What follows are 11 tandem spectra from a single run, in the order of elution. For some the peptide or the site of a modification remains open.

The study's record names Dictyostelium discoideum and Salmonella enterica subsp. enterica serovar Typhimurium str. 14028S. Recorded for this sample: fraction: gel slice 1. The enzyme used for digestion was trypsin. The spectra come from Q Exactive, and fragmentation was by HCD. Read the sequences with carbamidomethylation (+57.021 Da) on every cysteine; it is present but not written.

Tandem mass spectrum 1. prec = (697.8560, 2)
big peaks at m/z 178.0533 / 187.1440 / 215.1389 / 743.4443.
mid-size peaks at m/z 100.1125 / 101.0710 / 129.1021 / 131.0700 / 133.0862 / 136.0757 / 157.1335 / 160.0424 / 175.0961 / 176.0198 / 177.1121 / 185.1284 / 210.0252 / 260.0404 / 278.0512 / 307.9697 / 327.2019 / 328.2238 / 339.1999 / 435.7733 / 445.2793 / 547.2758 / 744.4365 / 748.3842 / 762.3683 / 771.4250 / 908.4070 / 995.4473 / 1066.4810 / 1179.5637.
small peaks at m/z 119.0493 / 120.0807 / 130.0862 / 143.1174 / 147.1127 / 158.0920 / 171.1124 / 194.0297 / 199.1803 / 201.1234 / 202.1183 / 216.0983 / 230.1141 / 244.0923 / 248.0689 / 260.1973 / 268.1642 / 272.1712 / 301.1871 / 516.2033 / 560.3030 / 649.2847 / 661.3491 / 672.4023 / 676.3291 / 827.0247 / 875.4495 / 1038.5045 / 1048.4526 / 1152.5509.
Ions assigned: 147.11 = y1, 260.20 = y2, 445.28 = y4, 560.30 = y5, 661.35 = y6, 748.38 = y7, 908.41 = y8, 995.45 = y9, 1066.48 = y10, 1179.56 = y11, 215.14 = b2, 328.22 = b3, 129.10 = y1-H2O, 130.09 = y1-NH3, 187.14 = a2, 157.13 = int. LA-CO, 185.13 = int. LA, 248.07 = int. SC, 101.07 = immonium Q
Best match: TILASCSTDGQLK picked at isotope +1, near certain
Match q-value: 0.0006 | Protein: TSET complex member tstE (tstE, Q54YB3) | Position in protein: 360-372 | Order not shown by the fragments: T1-I2, G10-Q11

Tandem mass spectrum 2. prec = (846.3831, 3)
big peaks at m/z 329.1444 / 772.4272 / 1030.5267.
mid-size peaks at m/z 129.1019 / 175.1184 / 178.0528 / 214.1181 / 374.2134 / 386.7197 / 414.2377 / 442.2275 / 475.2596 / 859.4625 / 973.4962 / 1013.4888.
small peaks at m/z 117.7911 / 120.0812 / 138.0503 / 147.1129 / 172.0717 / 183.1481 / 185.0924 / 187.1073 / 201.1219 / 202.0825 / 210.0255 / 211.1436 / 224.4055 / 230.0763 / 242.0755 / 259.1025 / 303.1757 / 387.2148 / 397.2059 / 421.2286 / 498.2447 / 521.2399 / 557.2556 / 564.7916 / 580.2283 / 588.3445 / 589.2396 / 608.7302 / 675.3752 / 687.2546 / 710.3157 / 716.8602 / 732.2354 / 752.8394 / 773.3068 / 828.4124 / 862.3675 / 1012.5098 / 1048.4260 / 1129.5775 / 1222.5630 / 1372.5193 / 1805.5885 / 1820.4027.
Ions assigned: 175.12 = y1, 303.18 = y2, 374.21 = y3, 475.26 = y4, 588.34 = y5, 675.38 = y6, 772.43 = y7, 386.72 = y7^2, 859.46 = y8, 973.50 = y9, 1030.53 = y10, 214.12 = b2, 329.14 = b3, 442.23 = b4, 557.26 = b5, 421.23 = y8-H2O^2, 1012.51 = y10-H2O, 1013.49 = y10-NH3, 172.07 = int. GN, 185.09 = int. SP, 187.11 = int. SV, 201.12 = int. SL, 202.08 = int. SN, 230.08 = int. ND, 259.10 = int. NSG
Best match: VNDIDDTDSNSGSSVGNSPSLTAQR picked at isotope +1, very likely; alternatively VNDIDDTDSN[Deamidated]SGSSVGNSPSLTAQR, long shot
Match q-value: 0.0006 | Protein: Regulator of chromosome condensation domain-containing protein (DDB_G0269934, Q55CR5) | Position in protein: 586-610 | Order not shown by the fragments: V1-N2, D6-V15

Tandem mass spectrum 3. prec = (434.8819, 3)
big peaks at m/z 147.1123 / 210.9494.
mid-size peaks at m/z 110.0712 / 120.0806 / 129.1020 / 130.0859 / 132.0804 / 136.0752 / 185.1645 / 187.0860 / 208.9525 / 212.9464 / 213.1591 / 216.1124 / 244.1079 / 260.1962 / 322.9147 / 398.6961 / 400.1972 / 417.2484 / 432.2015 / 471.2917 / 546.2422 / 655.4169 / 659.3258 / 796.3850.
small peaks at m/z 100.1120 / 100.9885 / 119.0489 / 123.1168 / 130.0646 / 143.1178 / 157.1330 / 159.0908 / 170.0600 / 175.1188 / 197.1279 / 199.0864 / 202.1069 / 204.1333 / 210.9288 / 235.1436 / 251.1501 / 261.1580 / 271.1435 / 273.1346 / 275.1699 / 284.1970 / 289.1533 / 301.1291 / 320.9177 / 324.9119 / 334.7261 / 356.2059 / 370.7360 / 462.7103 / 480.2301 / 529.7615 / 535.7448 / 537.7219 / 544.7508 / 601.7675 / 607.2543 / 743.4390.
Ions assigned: 175.12 = y1, 432.20 = y3, 546.24 = y4, 659.33 = y5, 796.39 = y6, 398.70 = y6^2, 480.23 = y7^2, 529.76 = y8^2, 244.11 = b2, 216.11 = a2, 400.20 = int. VYH, 110.07 = immonium H, 136.08 = immonium Y, 159.09 = immonium W
Best match: GWVYHLNPCR picked at isotope +1, very likely
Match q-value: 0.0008 | Order not shown by the fragments: G1-W2, P8-C9

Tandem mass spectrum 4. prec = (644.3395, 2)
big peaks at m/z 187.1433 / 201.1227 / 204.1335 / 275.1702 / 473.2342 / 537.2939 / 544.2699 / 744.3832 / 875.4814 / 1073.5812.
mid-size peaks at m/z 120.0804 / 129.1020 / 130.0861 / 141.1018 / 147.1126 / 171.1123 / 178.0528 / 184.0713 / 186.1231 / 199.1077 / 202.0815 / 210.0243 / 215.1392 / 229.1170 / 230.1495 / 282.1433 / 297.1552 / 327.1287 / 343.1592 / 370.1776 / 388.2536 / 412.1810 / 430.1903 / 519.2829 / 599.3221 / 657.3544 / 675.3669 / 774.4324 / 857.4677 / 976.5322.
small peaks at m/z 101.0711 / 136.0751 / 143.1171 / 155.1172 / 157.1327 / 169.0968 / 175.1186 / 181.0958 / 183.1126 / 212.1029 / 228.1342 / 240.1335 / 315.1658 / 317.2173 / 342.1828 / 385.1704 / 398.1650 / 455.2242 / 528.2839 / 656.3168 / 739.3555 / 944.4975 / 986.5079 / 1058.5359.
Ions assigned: 147.11 = y1, 473.23 = y4, 544.27 = y5, 657.35 = y6, 744.38 = y7, 857.47 = y8, 944.50 = y9, 1058.54 = y10, 229.12 = b2, 343.16 = b3, 430.19 = b4, 129.10 = y1-H2O, 130.09 = y1-NH3, 455.22 = y4-H2O, 412.18 = b4-H2O, 201.12 = a2, 315.17 = a3, 327.13 = int. PND, 398.17 = int. APND
Best match: DINSISIAPNDK picked at isotope +1, very likely
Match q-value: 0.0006 | Protein: WD40 repeat-containing protein (utp13, Q7KWS8) | Position in protein: 529-540 | Order not shown by the fragments: D1-I2, P9-D11

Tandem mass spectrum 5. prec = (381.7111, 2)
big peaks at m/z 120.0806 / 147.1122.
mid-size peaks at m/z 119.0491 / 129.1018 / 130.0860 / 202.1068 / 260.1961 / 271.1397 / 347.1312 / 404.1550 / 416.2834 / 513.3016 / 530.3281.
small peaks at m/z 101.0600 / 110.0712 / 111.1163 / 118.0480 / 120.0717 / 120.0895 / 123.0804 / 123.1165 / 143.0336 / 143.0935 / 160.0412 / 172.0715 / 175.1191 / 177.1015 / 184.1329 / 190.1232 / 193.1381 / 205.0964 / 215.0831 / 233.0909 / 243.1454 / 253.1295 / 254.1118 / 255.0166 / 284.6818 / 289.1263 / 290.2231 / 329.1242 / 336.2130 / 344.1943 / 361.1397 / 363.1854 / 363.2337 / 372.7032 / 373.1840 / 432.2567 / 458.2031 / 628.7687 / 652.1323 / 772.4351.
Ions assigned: 147.11 = y1, 260.20 = y2, 416.28 = y4, 530.33 = y5, 233.09 = b2, 347.13 = b3, 404.16 = b4, 129.10 = y1-H2O, 130.09 = y1-NH3, 513.30 = y5-NH3, 215.08 = b2-H2O, 329.12 = b3-H2O, 205.10 = a2, 372.70 = precursor-H2O^2, 172.07 = int. NG, 271.14 = int. NGV, 120.08 = immonium F
Best match: [Formyl]-GFNGVIK, very likely
Precursor error: +0.6 ppm | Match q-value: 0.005 | Protein: Large ribosomal subunit protein uL3 (rpl3, P34113) | Position in protein: 228-234 | Order not shown by the fragments: G1-F2

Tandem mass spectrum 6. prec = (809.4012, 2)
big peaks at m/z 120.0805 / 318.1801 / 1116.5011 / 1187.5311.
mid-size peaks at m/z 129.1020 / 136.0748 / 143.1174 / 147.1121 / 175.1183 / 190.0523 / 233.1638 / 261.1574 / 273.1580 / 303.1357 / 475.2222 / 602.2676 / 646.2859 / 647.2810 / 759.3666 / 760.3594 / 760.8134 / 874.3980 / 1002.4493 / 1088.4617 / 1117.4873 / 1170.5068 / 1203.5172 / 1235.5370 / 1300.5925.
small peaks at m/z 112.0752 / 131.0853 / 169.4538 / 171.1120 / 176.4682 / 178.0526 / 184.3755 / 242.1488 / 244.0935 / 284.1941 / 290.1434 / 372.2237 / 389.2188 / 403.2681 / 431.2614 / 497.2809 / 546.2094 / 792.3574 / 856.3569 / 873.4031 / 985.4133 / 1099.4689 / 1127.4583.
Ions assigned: 175.12 = y1, 290.14 = y2, 475.22 = y4, 646.29 = y6, 759.37 = y7, 874.40 = y8, 1002.45 = y9, 1116.50 = y10, 1187.53 = y11, 1300.59 = y12, 171.11 = b2, 318.18 = b3, 431.26 = b4, 985.41 = y9-NH3, 1099.47 = y10-NH3, 1170.51 = y11-NH3, 143.12 = a2, 403.27 = a4, 233.16 = int. LF-CO, 244.09 = int. QN[Deamidated], 261.16 = int. LF, 120.08 = immonium F
Best match: GLFIANQN[Deamidated]IGNNADR, very likely; alternatively GLFIANQNIGN[Deamidated]NADR, long shot; alternatively GLFIANQ[Deamidated]NIGNNADR, long shot
Precursor error: -1.8 ppm | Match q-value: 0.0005 | Protein: Protein DD3-3 (DD3-3, Q58A42) | Position in protein: 157-171 | Order not shown by the fragments: G1-L2, G10-N11, N12-A13

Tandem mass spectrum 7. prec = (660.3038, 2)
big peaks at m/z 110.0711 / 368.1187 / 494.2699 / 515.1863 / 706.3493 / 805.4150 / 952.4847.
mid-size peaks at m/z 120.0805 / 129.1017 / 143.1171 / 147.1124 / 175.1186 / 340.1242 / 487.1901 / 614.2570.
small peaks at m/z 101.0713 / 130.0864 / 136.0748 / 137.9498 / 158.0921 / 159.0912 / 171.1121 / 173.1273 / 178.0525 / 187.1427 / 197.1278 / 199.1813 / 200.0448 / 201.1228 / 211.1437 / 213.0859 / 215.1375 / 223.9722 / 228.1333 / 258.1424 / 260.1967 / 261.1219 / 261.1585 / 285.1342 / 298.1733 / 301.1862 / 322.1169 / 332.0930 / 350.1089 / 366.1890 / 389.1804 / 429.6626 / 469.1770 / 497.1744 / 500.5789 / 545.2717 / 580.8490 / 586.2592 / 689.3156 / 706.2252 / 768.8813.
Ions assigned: 175.12 = y1, 494.27 = y4, 706.35 = y6, 805.42 = y7, 952.48 = y8, 545.27 = y9^2, 368.12 = b3, 515.19 = b4, 614.26 = b5, 158.09 = y1-NH3, 689.32 = y6-NH3, 350.11 = b3-H2O, 497.17 = b4-H2O, 340.12 = a3, 487.19 = a4, 586.26 = a5, 197.13 = int. VP, 213.09 = int. PD, 285.13 = int. HF, 110.07 = immonium H, 120.08 = immonium F
Best match: [Formyl]-SDHFVPDFTAR, toss-up; alternatively S[Formyl]DHFVPDFTAR, toss-up
Protein: CNNM transmembrane domain-containing protein (DDB_G0279807, Q54W99) | Position in protein: 470-480

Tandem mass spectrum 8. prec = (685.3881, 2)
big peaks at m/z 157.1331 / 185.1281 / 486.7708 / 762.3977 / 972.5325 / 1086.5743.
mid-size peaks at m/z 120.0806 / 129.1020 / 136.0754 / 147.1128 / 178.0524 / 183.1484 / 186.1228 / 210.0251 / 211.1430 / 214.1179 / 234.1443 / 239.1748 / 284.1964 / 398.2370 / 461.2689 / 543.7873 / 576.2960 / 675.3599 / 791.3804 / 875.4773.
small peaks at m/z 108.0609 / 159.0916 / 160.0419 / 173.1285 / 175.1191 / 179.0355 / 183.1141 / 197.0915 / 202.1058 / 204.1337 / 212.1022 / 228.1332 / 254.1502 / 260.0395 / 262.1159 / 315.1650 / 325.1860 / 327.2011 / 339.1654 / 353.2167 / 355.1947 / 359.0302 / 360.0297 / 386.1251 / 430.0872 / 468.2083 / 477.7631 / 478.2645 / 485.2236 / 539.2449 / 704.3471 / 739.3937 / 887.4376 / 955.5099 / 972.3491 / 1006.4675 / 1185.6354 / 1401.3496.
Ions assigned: 147.11 = y1, 234.14 = y2, 461.27 = y4, 576.30 = y5, 675.36 = y6, 762.40 = y7, 875.48 = y8, 972.53 = y9, 486.77 = y9^2, 1086.57 = y10, 543.79 = y10^2, 1185.64 = y11, 185.13 = b2, 284.20 = b3, 398.24 = b4, 129.10 = y1-H2O, 955.51 = y9-NH3, 477.76 = y9-H2O^2, 478.26 = b5-NH3, 157.13 = a2, 183.15 = int. PL-CO, 186.12 = int. VN-CO, 211.14 = int. PL, 212.10 = int. NP, 214.12 = int. VN, 228.13 = int. NI, 315.17 = int. NIS, 325.19 = int. NPL, 327.20 = int. LVN
Best match: ALVNPLSVDNISK, near certain
Precursor error: +0.3 ppm | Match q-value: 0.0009 | Protein: Transmembrane protein (DDB_G0288635, Q54IN0) | Position in protein: 81-93 | Termini: one end was not made by the enzyme | Order not shown by the fragments: A1-L2, N10-I11

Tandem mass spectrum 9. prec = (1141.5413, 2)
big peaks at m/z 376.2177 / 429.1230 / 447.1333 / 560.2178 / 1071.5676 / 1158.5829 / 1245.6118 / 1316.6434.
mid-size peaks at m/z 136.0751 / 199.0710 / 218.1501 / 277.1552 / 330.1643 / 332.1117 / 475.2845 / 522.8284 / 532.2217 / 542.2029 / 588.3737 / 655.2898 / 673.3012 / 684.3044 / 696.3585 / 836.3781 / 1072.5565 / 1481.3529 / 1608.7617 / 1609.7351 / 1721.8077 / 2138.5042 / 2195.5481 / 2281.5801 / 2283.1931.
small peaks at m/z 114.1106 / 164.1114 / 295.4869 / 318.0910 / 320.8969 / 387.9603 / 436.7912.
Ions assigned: 218.15 = y2, 376.22 = y4, 475.28 = y5, 588.37 = y6, 1071.57 = y11, 1158.58 = y12, 1245.61 = y13, 1316.64 = y14, 1608.76 = y16, 318.09 = b3, 447.13 = b4, 560.22 = b5, 673.30 = b6, 836.38 = b7, 429.12 = b4-H2O, 542.20 = b5-H2O, 655.29 = b6-H2O, 532.22 = a5, 277.16 = int. IY, 330.16 = int. SEI, 136.08 = immonium Y
Best match: DDSEIIYEASSPDEAALVSAAK picked at isotope +1, near certain
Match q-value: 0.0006 | Protein: Phospholipid-transporting ATPase (DDB_G0269380, Q55E61) | Position in protein: 635-656 | Order not shown by the fragments: D1-S3, P12-A16, S19-A20, A21-K22

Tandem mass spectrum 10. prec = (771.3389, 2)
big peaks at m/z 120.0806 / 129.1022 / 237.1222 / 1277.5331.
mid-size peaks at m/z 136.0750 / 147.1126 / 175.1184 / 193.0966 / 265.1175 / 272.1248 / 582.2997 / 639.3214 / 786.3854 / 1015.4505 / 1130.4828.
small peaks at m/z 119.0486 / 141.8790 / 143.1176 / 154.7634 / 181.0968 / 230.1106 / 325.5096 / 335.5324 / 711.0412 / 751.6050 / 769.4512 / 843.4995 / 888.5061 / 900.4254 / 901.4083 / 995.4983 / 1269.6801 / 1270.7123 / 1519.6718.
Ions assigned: 175.12 = y1, 582.30 = y4, 639.32 = y5, 786.39 = y6, 900.43 = y7, 1015.45 = y8, 1130.48 = y9, 1277.53 = y10, 265.12 = b2, 237.12 = a2, 120.08 = immonium F, 136.08 = immonium Y
Best match: TYFDN[Deamidated]NFGPFYR, toss-up; alternatively TYFDNN[Deamidated]FGPFYR, long shot
Protein: NPC1 protein (npcA, Q9TVK6) | Position in protein: 466-477

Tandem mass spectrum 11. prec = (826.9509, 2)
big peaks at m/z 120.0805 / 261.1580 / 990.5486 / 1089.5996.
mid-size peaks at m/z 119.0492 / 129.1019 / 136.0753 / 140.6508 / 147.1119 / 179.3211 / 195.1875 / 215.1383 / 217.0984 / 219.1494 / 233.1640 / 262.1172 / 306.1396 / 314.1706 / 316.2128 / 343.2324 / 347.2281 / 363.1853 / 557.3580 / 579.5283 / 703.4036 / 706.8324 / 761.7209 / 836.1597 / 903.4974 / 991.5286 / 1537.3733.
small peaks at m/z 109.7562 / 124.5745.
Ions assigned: 147.11 = y1, 363.19 = y3, 703.40 = y6, 903.50 = y8, 990.55 = y9, 1089.60 = y10, 262.12 = b2, 129.10 = y1-H2O, 215.14 = int. TL, 120.08 = immonium F
Best match: FNSTLVSSILNISEK picked at isotope +1, near certain
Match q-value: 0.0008 | Protein: DNA-dependent protein kinase catalytic subunit (dnapkcs, Q54UC0) | Position in protein: 3007-3021 | Order not shown by the fragments: F1-N2, S3-L5, S8-I9, L10-I12, S13-E14